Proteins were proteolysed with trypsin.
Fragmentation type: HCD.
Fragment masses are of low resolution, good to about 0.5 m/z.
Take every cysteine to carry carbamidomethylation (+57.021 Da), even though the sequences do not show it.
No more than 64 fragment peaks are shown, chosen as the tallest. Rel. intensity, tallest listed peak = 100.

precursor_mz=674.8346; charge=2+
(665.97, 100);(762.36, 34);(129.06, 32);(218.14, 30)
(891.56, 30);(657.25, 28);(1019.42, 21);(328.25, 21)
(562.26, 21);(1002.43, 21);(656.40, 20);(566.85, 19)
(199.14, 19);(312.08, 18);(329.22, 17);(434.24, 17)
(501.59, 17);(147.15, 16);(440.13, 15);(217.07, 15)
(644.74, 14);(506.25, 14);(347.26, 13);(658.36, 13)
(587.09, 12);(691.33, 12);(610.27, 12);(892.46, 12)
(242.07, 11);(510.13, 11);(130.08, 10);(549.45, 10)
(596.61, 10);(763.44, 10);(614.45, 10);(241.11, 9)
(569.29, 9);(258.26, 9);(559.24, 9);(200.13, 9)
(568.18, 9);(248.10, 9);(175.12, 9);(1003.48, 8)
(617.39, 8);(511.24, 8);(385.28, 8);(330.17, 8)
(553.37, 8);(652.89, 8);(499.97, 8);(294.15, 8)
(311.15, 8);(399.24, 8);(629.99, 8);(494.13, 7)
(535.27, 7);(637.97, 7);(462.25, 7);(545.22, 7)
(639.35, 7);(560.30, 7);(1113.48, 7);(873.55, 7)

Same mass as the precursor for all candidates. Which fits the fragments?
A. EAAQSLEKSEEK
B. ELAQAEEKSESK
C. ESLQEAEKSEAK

C, which is ESLQEAEKSEAK. Match counts for b and y ions: 2 for A, 4 for B and 18 for C.

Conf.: 0.99
Matched peaks: 129.06 (y1-H2O), 147.15 (y1), 199.14 (b2-H2O), 217.07 (b2), 218.14 (y2), 312.08 (b3-H2O), 347.26 (y3), 434.24 (y4), 440.13 (b4-H2O), 545.22 (y5-NH3), 559.24 (a5), 562.26 (y5), 569.29 (b5-H2O), 610.27 (y11++), 665.97 (prec-H2O++), 691.33 (y6), 762.36 (y7), 763.44 (y7 isotope), 873.55 (y8-H2O), 891.56 (y8), 892.46 (y8 isotope), 1002.43 (b9), 1003.48 (b9 isotope), 1019.42 (y9), 1113.48 (b10-H2O)